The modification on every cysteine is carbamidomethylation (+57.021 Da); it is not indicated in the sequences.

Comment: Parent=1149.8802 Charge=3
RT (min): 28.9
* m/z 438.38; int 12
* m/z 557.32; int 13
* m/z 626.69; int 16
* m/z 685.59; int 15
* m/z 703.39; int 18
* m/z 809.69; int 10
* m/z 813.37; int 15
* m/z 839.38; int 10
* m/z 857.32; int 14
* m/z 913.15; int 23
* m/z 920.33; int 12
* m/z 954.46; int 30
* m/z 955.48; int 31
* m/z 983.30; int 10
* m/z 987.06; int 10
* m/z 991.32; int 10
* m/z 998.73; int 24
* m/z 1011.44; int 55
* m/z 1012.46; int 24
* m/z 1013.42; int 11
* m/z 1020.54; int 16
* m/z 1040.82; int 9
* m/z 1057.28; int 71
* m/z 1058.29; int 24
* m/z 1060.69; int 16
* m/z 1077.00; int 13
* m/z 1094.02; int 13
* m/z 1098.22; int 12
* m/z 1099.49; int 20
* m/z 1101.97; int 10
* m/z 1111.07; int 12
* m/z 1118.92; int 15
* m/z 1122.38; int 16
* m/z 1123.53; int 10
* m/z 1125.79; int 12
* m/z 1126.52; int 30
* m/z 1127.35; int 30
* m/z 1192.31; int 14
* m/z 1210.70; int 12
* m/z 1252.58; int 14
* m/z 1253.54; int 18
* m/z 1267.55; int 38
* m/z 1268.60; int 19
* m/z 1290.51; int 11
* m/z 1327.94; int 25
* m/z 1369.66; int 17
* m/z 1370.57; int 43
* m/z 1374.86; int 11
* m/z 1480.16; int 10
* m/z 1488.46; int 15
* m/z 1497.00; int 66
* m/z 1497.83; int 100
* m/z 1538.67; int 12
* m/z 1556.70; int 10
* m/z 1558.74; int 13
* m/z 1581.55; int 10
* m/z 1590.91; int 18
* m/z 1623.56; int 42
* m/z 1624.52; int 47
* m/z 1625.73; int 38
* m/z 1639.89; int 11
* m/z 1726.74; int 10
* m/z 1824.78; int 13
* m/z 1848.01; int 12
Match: GLVGEP[+15.9949]GPAGSKGESGNKGEP[+15.9949]GSVGAQGPPGPSGEEGK
Est. probability: 35%
Also possible: none of these [65%]
Fragment assignments:
* m/z 438.38; int 12; ann ?
* m/z 557.32; int 13; ann ?
* m/z 626.69; int 16; ann b(14)++
* m/z 685.59; int 15; ann ?
* m/z 703.39; int 18; ann y(7)
* m/z 809.69; int 10; ann ?
* m/z 813.37; int 15; ann b(27)+++
* m/z 839.38; int 10; ann y(9)-H2O or b(19)-H2O++
* m/z 857.32; int 14; ann y(9)
* m/z 913.15; int 23; ann b(20)++
* m/z 920.33; int 12; ann b(11)-H2O
* m/z 954.46; int 30; ann y(10)
* m/z 955.48; int 31; ann ?
* m/z 983.30; int 10; ann ?
* m/z 987.06; int 10; ann ?
* m/z 991.32; int 10; ann ?
* m/z 998.73; int 24; ann ?
* m/z 1011.44; int 55; ann y(11)
* m/z 1012.46; int 24; ann y(11) isotope
* m/z 1013.42; int 11; ann ?
* m/z 1020.54; int 16; ann ?
* m/z 1040.82; int 9; ann ?
* m/z 1057.28; int 71; ann ?
* m/z 1058.29; int 24; ann ?
* m/z 1060.69; int 16; ann ?
* m/z 1077.00; int 13; ann ?
* m/z 1094.02; int 13; ann ?
* m/z 1098.22; int 12; ann ?
* m/z 1099.49; int 20; ann ?
* m/z 1101.97; int 10; ann ?
* m/z 1111.07; int 12; ann ?
* m/z 1118.92; int 15; ann ?
* m/z 1122.38; int 16; ann ?
* m/z 1123.53; int 10; ann ?
* m/z 1125.79; int 12; ann ?
* m/z 1126.52; int 30; ann ?
* m/z 1127.35; int 30; ann ?
* m/z 1192.31; int 14; ann ?
* m/z 1210.70; int 12; ann ?
* m/z 1252.58; int 14; ann b(14)
* m/z 1253.54; int 18; ann ?
* m/z 1267.55; int 38; ann y(14)
* m/z 1268.60; int 19; ann y(14) isotope
* m/z 1290.51; int 11; ann ?
* m/z 1327.94; int 25; ann y(29)++
* m/z 1369.66; int 17; ann ?
* m/z 1370.57; int 43; ann ?
* m/z 1374.86; int 11; ann ?
* m/z 1480.16; int 10; ann ?
* m/z 1488.46; int 15; ann ?
* m/z 1497.00; int 66; ann y(33)++
* m/z 1497.83; int 100; ann ?
* m/z 1538.67; int 12; ann ?
* m/z 1556.70; int 10; ann ?
* m/z 1558.74; int 13; ann ?
* m/z 1581.55; int 10; ann ?
* m/z 1590.91; int 18; ann ?
* m/z 1623.56; int 42; ann y(18)
* m/z 1624.52; int 47; ann y(18) isotope
* m/z 1625.73; int 38; ann ?
* m/z 1639.89; int 11; ann ?
* m/z 1726.74; int 10; ann ?
* m/z 1824.78; int 13; ann b(20)
* m/z 1848.01; int 12; ann ?

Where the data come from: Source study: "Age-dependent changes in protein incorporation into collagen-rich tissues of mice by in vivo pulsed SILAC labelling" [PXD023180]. The sample comes from Mus musculus. The sample: treatment: pulsed SILAC heavy lysine diet. Enzymatic digestion was performed using trypsin. The experiment used CID for fragmentation. Expect fragment mass errors of up to 0.5 m/z.